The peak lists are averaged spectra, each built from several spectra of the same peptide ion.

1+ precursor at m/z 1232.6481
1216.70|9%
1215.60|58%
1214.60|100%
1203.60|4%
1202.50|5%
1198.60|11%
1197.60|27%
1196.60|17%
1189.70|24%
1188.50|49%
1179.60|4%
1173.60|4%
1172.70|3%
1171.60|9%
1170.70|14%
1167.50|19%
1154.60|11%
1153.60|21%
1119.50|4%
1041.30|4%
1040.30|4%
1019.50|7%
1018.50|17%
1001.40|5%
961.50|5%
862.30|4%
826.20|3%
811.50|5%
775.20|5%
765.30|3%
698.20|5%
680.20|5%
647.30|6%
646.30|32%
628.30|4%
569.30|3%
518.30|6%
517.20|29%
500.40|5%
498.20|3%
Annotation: {"y5": 517.20, "y6 +E": 646.30, "y10": 1018.50, "b6-H2O": 569.30, "prec-H2O": 1214.60, "y5 isotope": 518.30, "y6 isotope": 647.30, "y10 isotope": 1019.50}
Match: LTGVSEELGATR, probability 0.99
Mods: none | Calculated mass: 1231.6408 Da | Intensity explained: 36% | From protein: 1-deoxyxylulose-5-phosphate synthase YajO (yajO, P77735) | Protein positions: 254-265 | Order not fixed by the main ion series: L1-T2, G3-E6, L8-R12

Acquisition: This one is from Escherichia coli. Fragmentation technique: CID. Expect fragment mass errors of up to 0.5 m/z.